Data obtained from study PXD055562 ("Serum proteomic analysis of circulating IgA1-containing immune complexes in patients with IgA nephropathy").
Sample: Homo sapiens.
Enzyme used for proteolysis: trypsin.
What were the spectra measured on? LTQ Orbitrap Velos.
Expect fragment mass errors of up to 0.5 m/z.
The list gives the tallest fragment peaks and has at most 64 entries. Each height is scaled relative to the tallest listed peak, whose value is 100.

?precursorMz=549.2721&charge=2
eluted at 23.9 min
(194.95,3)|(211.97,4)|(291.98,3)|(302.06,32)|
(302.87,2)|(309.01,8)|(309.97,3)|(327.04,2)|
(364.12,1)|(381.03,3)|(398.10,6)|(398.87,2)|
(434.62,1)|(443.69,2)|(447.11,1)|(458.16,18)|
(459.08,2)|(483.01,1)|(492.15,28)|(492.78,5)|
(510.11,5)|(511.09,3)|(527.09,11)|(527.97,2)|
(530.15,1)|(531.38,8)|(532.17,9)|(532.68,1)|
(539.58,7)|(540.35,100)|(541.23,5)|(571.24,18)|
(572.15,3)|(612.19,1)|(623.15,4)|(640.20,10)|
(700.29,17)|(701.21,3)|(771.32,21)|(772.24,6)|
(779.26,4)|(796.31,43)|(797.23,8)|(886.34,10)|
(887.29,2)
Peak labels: {"302.06": "y2", "458.16": "y3", "571.24": "y4", "700.29": "y5", "771.32": "y6", "886.34": "y7", "443.69": "y7++", "492.15": "y8++", "211.97": "b2", "327.04": "b3", "398.10": "b4", "527.09": "b5", "640.20": "b6", "796.31": "b7", "194.95": "b2-NH3", "309.01": "b3-H2O", "381.03": "b4-NH3", "510.11": "b5-NH3", "623.15": "b6-NH3", "779.26": "b7-NH3", "540.35": "p-H2O++", "459.08": "y3 isotope", "527.97": "b5 isotope", "572.15": "y4 isotope", "701.21": "y5 isotope", "772.24": "y6 isotope", "797.23": "b7 isotope", "887.29": "y7 isotope"}
Best hit: NPDAEIRPW
Confidence: 0.99
Also possible: none found
PTMs: none; Monoisotopic mass: 1096.5302 Da; Precursor error: -0.5 ppm; Matched intensity: 87%; Bonds covered: 7 of 8; Source protein: Apolipoprotein(a) (LPA, P08519); Observed mass: 1096.530 Da; Specificity: one end was not made by the enzyme